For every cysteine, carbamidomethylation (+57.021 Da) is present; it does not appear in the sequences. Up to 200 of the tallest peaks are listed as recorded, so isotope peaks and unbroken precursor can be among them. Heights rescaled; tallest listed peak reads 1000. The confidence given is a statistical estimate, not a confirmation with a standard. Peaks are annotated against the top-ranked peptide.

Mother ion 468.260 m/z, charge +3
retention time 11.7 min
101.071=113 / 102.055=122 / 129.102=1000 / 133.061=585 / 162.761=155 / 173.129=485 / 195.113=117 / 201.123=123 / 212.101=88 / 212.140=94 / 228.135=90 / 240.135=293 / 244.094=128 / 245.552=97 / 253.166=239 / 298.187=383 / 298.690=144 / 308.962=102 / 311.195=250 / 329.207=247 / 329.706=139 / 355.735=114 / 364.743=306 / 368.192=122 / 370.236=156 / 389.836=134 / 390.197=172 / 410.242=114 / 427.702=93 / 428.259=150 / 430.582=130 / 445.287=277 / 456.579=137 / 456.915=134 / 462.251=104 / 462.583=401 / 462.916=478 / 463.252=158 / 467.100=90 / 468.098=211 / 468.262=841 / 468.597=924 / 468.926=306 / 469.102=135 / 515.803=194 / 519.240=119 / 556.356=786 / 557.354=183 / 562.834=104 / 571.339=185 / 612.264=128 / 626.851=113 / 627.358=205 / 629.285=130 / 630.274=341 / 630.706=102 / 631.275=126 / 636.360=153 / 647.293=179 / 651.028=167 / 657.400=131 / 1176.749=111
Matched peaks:
- y1 +N, 133.06
- y3 +KE, 390.20
- y4 +E, 519.24
- y5 +Q, 647.29
- b4, 428.26
- b5 +K, 556.36
- b6 +T, 657.40
- b6^2+, 329.21
- b10^2+, 571.34
- y2-H2O, 244.09
- y5-H2O, 629.29
- y5-NH3, 630.27
- b2-NH3, 253.17
- b10-NH3^2+, 562.83
- b11-H2O^2+, 626.85
- b11-NH3^2+, 627.36
- parent-H2O^3+, 462.25
- parent-NH3^3+, 462.58
- parent^3+, 468.26
- int(TV-CO), 173.13
- int(TV), 201.12
- int(VQ), 228.14
- immonium Q, 101.07
- immonium E, 102.06
- b6^2+ isotope, 329.71
- parent-NH3^3+ isotope, 462.92
- parent-NH3^3+ 2nd isotope, 463.25
- parent^3+ isotope, 468.60
- parent^3+ 2nd isotope, 468.93
- b5 isotope, 557.35
- y5-NH3 isotope, 631.28
Shortlist:
* LRGTKTVQEKEN | secure, 99%
Formula: C58H103N19O21
Calculated monoisotopic mass: 1401.7576 Da
Share of listed intensity explained: 59%
Taxon: Homo sapiens

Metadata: Source organism: Homo sapiens. Recorded for this sample: treatment: untreated. Protein digestion was performed with trypsin. Instrument used: Orbitrap Exploris 240. Fragmentation used: HCD.